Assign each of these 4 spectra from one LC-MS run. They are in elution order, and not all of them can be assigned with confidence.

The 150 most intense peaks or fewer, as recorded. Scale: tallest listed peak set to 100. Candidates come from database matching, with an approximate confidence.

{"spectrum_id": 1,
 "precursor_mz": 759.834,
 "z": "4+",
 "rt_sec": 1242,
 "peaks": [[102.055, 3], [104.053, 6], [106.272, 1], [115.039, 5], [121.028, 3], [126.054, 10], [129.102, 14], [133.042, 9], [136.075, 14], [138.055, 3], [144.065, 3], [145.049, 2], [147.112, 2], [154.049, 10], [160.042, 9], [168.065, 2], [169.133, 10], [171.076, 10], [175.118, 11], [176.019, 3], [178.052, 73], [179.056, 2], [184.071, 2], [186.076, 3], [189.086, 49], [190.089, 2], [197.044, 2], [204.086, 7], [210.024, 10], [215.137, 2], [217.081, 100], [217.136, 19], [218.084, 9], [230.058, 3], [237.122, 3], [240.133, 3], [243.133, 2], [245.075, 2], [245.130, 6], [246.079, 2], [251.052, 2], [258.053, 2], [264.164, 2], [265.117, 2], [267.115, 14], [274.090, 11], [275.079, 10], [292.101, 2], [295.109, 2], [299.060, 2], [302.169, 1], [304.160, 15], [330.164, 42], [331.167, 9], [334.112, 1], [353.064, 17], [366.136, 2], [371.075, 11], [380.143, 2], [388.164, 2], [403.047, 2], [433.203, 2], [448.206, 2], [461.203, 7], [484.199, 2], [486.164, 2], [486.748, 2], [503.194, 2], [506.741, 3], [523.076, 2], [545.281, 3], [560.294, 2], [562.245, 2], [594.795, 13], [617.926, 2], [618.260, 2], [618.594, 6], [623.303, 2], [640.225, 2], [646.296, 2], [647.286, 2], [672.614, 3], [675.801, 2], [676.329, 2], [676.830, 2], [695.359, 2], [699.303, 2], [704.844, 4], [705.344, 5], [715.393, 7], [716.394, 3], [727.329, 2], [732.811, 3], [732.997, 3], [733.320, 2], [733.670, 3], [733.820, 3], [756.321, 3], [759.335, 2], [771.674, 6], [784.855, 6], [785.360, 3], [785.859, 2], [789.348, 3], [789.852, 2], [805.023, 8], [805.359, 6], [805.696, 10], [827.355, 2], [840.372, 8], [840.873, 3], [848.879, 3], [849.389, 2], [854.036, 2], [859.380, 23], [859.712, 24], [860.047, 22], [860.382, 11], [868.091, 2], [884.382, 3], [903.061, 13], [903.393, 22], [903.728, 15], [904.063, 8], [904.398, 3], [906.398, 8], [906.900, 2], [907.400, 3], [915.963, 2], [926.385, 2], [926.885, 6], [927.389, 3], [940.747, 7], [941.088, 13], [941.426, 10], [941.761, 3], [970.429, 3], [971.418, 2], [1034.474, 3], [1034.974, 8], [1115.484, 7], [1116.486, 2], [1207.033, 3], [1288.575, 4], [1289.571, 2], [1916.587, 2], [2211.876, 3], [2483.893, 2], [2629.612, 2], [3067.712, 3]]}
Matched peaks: {"175.12": "y1 +R", "304.16": "y2 +E", "433.20": "y3 +E", "562.25": "y4 +E", "756.32": "y5 +H[Carbamidomethyl]", "884.38": "y6 +Q", "506.74": "y7^2 +K", "676.33": "y10^2 +PLE", "704.84": "y11^2 +G", "784.86": "y12^2 +C[Carbamidomethyl]", "848.88": "y13^2 +Q", "906.40": "y14^2 +D", "970.43": "y15^2 +Q", "647.29": "y15^3", "1034.47": "y16^2 +K", "733.00": "y17^3 +E", "1207.03": "y19^2 +TD", "805.02": "y19^3", "1288.58": "y20^2 +Y", "859.38": "y20^3", "903.06": "y21^3 +M", "940.75": "y22^3 +I", "217.08": "b2 +SE", "330.16": "b3 +I", "461.20": "b4 +M", "840.37": "y13-NH3^2", "189.09": "a2", "302.17": "a3", "215.14": "int. EI-CO", "217.14": "int. IM-CO", "237.12": "int. YT-CO", "243.13": "int. EI", "245.08": "int. DE", "245.13": "int. IM", "265.12": "int. YT", "267.12": "int. MY-CO", "295.11": "int. MY", "380.14": "int. YTD", "102.06": "immonium E", "104.05": "immonium M", "133.04": "immonium C(cam)", "136.08": "immonium Y", "190.09": "a2 M+1", "218.08": "b2 M+1", "331.17": "b3 M+1", "676.83": "y10^2 M+1", "705.34": "y11^2 M+1", "785.36": "y12^2 M+1", "785.86": "y12^2 M+2", "805.36": "y19^3 M+1", "805.70": "y19^3 M+2", "840.87": "y13-NH3^2 M+1", "859.71": "y20^3 M+1", "860.05": "y20^3 M+2", "860.38": "y20^3 M+3", "903.39": "y21^3 M+1", "903.73": "y21^3 M+2", "904.06": "y21^3 M+3", "906.90": "y14^2 M+1", "907.40": "y14^2 M+2", "941.09": "y22^3 M+1", "941.43": "y22^3 M+2", "941.76": "y22^3 M+3"}
Best match: SEIMYTDEKQDQC[Carbamidomethyl]GPLEKQH[Carbamidomethyl]EEER - tentative; alternatively SEIMYTDEKQDQC[Carbamidomethyl]GPLEK[Carbamidomethyl]QHEEER - doubtful
These differ only in where the modification sits.

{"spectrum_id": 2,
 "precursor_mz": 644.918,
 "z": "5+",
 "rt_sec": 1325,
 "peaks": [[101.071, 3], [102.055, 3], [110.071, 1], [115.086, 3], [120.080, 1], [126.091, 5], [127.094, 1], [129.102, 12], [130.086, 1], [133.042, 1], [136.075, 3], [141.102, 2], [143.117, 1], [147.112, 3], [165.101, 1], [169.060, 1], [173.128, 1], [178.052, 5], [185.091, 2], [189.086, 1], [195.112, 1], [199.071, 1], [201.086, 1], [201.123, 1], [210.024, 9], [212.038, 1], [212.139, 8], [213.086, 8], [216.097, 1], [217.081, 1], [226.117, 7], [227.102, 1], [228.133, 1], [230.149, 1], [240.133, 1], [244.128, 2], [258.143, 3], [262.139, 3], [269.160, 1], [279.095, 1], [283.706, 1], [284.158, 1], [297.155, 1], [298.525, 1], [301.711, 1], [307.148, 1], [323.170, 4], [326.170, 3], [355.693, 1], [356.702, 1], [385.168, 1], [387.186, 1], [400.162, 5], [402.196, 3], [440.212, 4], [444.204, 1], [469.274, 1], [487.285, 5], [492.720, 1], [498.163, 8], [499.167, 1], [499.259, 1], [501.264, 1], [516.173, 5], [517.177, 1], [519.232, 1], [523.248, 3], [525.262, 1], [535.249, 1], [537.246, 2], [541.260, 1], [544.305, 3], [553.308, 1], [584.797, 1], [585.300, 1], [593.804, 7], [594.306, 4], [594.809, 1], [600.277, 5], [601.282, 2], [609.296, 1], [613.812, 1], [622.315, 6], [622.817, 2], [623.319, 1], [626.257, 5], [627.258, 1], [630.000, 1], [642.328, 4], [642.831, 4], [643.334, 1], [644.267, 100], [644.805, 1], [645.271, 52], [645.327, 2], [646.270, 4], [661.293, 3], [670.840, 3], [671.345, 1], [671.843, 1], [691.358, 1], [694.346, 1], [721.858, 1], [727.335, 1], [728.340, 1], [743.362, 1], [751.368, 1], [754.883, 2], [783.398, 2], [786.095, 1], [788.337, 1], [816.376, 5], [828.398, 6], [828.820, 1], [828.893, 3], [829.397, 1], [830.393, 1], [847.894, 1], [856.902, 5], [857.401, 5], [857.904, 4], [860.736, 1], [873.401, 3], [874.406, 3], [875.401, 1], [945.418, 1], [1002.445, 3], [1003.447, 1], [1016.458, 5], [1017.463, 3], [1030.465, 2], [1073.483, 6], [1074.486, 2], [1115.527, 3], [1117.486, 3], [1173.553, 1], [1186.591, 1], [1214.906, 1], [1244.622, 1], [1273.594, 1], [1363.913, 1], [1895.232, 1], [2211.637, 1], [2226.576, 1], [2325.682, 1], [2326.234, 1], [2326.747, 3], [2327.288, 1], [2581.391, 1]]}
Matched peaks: {"147.11": "y1 +K", "499.26": "y4 +H[Carbamidomethyl]AS", "816.38": "y7 +ETS", "873.40": "y8 +G", "1002.45": "y9 +E", "1073.48": "y10 +A", "537.25": "y10^2", "1273.59": "y12 +TV", "856.90": "y16^2", "487.29": "b5", "1186.59": "b12", "593.80": "b12^2", "642.33": "b13^2 +P", "754.88": "b15^2 +PQ", "783.40": "b23^3", "129.10": "y1-H2O", "130.09": "y1-NH3", "492.72": "y9-H2O^2", "847.89": "y16-H2O^2", "469.27": "b5-H2O", "284.16": "b6-NH3^2", "584.80": "b12-H2O^2", "323.17": "int. PPQ", "326.17": "int. PDL", "440.21": "int. PDLN", "444.20": "int. DLNT", "535.25": "int. PPQPD", "541.26": "int. PDLNT", "101.07": "immonium Q", "102.06": "immonium E", "110.07": "immonium H", "585.30": "b12-H2O^2 M+1", "594.31": "b12^2 M+1", "594.81": "b12^2 M+2", "642.83": "b13^2 M+1", "643.33": "b13^2 M+2", "857.40": "y16^2 M+1", "857.90": "y16^2 M+2", "874.41": "y8 M+1", "1003.45": "y9 M+1", "1074.49": "y10 M+1"}
Best match: KLTSGPSSGNKEPPQPDLNTVAEGETSH[Carbamidomethyl]ASK - doubtful

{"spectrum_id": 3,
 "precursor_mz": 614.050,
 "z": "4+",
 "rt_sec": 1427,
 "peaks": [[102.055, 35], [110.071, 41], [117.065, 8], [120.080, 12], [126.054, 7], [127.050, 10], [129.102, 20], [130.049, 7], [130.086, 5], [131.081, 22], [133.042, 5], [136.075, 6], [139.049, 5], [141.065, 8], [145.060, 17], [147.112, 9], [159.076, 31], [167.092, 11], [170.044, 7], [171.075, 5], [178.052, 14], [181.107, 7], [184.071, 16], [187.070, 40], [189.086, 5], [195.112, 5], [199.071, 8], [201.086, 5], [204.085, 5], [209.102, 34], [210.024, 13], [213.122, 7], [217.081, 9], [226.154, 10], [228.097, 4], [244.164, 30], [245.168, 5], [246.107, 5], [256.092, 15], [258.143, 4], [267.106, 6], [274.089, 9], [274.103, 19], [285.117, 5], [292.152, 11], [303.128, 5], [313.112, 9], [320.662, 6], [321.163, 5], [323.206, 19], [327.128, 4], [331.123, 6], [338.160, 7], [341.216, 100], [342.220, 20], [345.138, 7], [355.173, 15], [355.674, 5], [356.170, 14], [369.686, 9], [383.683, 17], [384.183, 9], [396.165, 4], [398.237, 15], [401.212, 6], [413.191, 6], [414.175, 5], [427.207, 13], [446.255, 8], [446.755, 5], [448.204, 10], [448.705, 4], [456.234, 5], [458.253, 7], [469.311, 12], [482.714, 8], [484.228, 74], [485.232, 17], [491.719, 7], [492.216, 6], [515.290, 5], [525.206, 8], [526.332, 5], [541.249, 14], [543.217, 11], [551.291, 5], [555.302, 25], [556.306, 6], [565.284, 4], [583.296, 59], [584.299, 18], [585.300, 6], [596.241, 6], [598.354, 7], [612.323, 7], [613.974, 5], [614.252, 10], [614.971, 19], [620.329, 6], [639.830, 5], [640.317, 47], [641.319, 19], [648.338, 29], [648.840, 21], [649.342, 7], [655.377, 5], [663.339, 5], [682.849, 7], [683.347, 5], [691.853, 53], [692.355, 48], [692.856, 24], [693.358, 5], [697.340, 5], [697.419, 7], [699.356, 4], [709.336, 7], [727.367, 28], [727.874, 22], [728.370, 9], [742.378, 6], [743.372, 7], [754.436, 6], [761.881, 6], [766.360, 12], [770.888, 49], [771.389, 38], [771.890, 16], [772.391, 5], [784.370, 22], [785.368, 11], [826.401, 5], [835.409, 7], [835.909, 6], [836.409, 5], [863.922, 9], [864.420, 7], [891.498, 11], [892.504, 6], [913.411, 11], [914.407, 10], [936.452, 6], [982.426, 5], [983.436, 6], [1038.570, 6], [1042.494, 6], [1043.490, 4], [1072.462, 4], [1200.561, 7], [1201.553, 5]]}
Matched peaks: {"147.11": "y1 +K", "244.16": "y2 +P", "341.22": "y3 +P", "469.31": "y4 +K", "598.35": "y5 +E", "697.42": "y6 +V", "891.50": "y7 +H[Carbamidomethyl]", "446.26": "y7^2", "1038.57": "y8 +F", "555.30": "y9^2 +A", "648.34": "y11^2 +GE", "691.85": "y12^2 +S", "727.37": "y13^2 +A", "770.89": "y14^2 +S", "835.41": "y15^2 +E", "863.92": "y16^2 +G", "209.10": "b2 +HA", "356.17": "b3 +F", "427.21": "b4 +A", "484.23": "b5 +G", "583.30": "b6 +V", "292.15": "b6^2", "640.32": "b7 +G", "320.66": "b7^2", "784.37": "b9 +SG", "913.41": "b10 +E", "129.10": "y1-H2O", "130.09": "y1-NH3", "226.15": "y2-H2O", "323.21": "y3-H2O", "639.83": "y11-NH3^2", "682.85": "y12-H2O^2", "761.88": "y14-H2O^2", "826.40": "y15-H2O^2", "338.16": "b3-H2O", "565.28": "b6-H2O", "709.34": "b8-H2O", "355.17": "b8-H2O^2", "766.36": "b9-H2O", "383.68": "b9-H2O^2", "448.20": "b10-H2O^2", "982.43": "b11-H2O", "491.72": "b11-H2O^2", "181.11": "a2", "456.23": "a5", "612.32": "a7", "117.07": "int. GS-CO", "127.05": "int. GS-H2O", "131.08": "int. SA-CO", "141.07": "int. SA-H2O", "145.06": "int. GS", "159.08": "int. SA", "187.07": "int. GE", "189.09": "int. ES-CO", "195.11": "int. PP", "199.07": "int. ES-H2O", "201.09": "int. EA", "217.08": "int. ES", "228.10": "int. SAS-H2O", "246.11": "int. SAS", "256.09": "int. SGE-H2O", "258.14": "int. EK", "274.10": "int. SGE", "303.13": "int. SASG", "331.12": "int. GSGE", "345.14": "int. GESA", "413.19": "int. AFH[Carbamidomethyl]", "551.29": "int. H[Carbamidomethyl]VEK", "102.06": "immonium E", "110.07": "immonium H", "120.08": "immonium F", "245.17": "y2 M+1", "321.16": "b7^2 M+1", "342.22": "y3 M+1", "355.67": "b8-H2O^2 M+1", "384.18": "b9-H2O^2 M+1", "446.76": "y7^2 M+1", "448.71": "b10-H2O^2 M+1", "485.23": "b5 M+1", "492.22": "b11-H2O^2 M+1", "584.30": "b6 M+1", "585.30": "b6 M+2", "641.32": "b7 M+1", "648.84": "y11^2 M+1", "649.34": "y11^2 M+2", "683.35": "y12-H2O^2 M+1", "692.36": "y12^2 M+1", "692.86": "y12^2 M+2", "693.36": "y12^2 M+3", "727.87": "y13^2 M+1", "728.37": "y13^2 M+2", "771.39": "y14^2 M+1", "771.89": "y14^2 M+2", "772.39": "y14^2 M+3", "785.37": "b9 M+1", "835.91": "y15^2 M+1", "836.41": "y15^2 M+2", "864.42": "y16^2 M+1", "892.50": "y7 M+1", "914.41": "b10 M+1", "983.44": "b11-H2O M+1"}
Best match: HAFAGVGSGESASGEAFH[Carbamidomethyl]VEKPPK - leaning; alternatively HAFAGVGSGESASGEAFHVEK[Carbamidomethyl]PPK - doubtful
These differ only in where the modification sits.

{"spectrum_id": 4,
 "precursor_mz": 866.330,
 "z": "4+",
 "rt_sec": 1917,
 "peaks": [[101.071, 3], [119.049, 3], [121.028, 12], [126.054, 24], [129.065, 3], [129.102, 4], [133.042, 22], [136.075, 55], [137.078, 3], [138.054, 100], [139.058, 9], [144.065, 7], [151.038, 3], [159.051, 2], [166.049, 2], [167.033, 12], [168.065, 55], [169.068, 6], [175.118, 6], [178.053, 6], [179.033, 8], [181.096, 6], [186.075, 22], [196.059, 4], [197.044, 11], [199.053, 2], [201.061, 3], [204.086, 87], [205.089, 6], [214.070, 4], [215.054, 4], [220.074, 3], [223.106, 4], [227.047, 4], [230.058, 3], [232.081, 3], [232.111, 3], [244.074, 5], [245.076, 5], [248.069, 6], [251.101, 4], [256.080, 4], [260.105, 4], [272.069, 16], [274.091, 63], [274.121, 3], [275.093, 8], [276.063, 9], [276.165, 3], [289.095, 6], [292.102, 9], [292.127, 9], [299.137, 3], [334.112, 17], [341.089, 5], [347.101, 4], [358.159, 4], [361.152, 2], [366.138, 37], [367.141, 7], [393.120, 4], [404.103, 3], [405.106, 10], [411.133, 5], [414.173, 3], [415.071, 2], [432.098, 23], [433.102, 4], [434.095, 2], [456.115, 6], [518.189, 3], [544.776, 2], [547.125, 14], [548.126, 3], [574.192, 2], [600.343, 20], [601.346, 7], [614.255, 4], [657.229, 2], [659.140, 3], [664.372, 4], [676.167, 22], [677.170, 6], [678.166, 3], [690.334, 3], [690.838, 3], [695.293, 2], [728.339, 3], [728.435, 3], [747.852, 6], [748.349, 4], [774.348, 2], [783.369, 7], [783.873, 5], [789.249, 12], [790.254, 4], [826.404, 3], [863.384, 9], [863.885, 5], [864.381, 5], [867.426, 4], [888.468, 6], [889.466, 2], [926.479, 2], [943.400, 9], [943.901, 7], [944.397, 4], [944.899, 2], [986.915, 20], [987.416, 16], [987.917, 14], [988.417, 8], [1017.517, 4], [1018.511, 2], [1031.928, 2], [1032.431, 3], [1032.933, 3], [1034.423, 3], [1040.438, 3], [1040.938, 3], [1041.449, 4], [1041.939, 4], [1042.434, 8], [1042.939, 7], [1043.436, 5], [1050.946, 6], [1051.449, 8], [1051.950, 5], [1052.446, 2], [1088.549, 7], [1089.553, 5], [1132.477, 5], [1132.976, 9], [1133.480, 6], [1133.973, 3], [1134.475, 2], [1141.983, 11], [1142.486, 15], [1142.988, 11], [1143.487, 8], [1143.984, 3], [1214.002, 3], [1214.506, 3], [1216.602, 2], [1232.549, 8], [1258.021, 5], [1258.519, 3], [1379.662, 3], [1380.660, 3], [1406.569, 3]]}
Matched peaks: {"175.12": "y1 +R", "276.17": "y2 +T", "600.34": "y5 +PQV", "728.44": "y6 +K", "888.47": "y7 +C[Carbamidomethyl]", "1017.52": "y8 +E", "1088.55": "y9 +A", "544.78": "y9^2", "1216.60": "y10 +Q", "1379.66": "y11 +Y", "690.33": "y11^2", "747.85": "y12^2 +D", "783.37": "y13^2 +A", "863.38": "y14^2 +C[Carbamidomethyl]", "943.40": "y15^2 +C[Carbamidomethyl]", "986.92": "y16^2 +S", "1050.95": "y17^2 +Q", "1132.48": "y18^2 +Y", "1214.00": "y19^2 +Y", "272.07": "b2 +C[Carbamidomethyl]Q[Ammonia-loss]", "432.10": "b3 +C[Carbamidomethyl]", "547.13": "b4 +D", "676.17": "b5 +E", "789.25": "b6 +L", "1042.43": "y17-NH3^2", "415.07": "b3-NH3", "659.14": "b5-NH3", "133.04": "a1", "244.07": "a2", "404.10": "a3", "347.10": "int. C[Carbamidomethyl]AD", "358.16": "int. DEL", "361.15": "int. LC[Carbamidomethyl]S", "393.12": "int. C[Carbamidomethyl]SY-H2O", "405.11": "int. C[Carbamidomethyl]DE", "411.13": "int. C[Carbamidomethyl]SY", "518.19": "int. C[Carbamidomethyl]DEL", "574.19": "int. C[Carbamidomethyl]SYY", "101.07": "immonium Q", "136.08": "immonium Y", "137.08": "immonium Y M+1", "433.10": "b3 M+1", "548.13": "b4 M+1", "601.35": "y5 M+1", "677.17": "b5 M+1", "690.84": "y11^2 M+1", "748.35": "y12^2 M+1", "783.87": "y13^2 M+1", "790.25": "b6 M+1", "863.89": "y14^2 M+1", "864.38": "y14^2 M+2", "889.47": "y7 M+1", "943.90": "y15^2 M+1", "944.40": "y15^2 M+2", "944.90": "y15^2 M+3", "987.42": "y16^2 M+1", "987.92": "y16^2 M+2", "988.42": "y16^2 M+3", "1042.94": "y17-NH3^2 M+1", "1043.44": "y17-NH3^2 M+2", "1051.45": "y17^2 M+1", "1051.95": "y17^2 M+2", "1052.45": "y17^2 M+3", "1089.55": "y9 M+1", "1132.98": "y18^2 M+1", "1133.48": "y18^2 M+2", "1133.97": "y18^2 M+3", "1214.51": "y19^2 M+1", "1380.66": "y11 M+1"}
Best match: C[Carbamidomethyl]Q[Ammonia-loss]C[Carbamidomethyl]DELC[Carbamidomethyl]SYYQSC[Carbamidomethyl]C[Carbamidomethyl]ADYQAEC[Carbamidomethyl]KPQVTR - leaning

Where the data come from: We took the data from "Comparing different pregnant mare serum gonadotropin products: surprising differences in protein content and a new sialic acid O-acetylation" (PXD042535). Material from Equus caballus was analysed. The study compares the protein composition and the site-specific N-glycosylation of four commercial pregnant mare serum gonadotropin (equine chorionic gonadotropin) products by proteomics. Each product is one run, analysed for protein identification and glycopeptides. Conditions of this sample: material: pregnant mare serum gonadotropin product; product: company B. For digestion, trypsin was used. The instrument used was Q Exactive.